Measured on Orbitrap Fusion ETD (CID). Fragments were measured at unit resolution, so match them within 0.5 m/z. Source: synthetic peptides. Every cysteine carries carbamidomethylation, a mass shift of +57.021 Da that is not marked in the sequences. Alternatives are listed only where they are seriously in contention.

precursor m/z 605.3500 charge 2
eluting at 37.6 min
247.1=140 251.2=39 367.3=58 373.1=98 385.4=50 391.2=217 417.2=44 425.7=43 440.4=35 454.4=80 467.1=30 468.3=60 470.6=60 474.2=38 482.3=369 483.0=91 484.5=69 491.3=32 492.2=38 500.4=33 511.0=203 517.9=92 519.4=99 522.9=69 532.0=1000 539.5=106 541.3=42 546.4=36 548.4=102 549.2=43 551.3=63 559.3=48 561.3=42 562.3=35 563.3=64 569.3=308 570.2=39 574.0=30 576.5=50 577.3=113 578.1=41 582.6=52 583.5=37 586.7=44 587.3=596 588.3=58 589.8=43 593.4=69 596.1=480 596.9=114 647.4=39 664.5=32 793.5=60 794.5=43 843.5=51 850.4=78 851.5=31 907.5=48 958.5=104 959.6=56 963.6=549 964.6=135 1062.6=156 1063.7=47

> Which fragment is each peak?
y(2): 247.1
y(4): 417.2
y(8): 843.5
b(3): 367.3
b(5): 563.3
b(6): 664.5
b(7): 793.5
b(8): 850.4
b(9): 963.6
b(9)++: 482.3
b(10): 1062.6
b(10)++: 532.0
precursor-H2O++: 596.1
b(8) M+1: 851.5
b(9) M+1: 964.6
b(10) M+1: 1063.7

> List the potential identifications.
RPLPVTEGLVE [99%]

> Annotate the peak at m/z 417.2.
The signal at m/z 417.2 is annotated y(4): the last 4 residues (GLVE), charge 1+.

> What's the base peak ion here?
The identity of the m/z 532.0 peak is b(10)++: the first 10 residues (RPLPVTEGLV), charge 2+.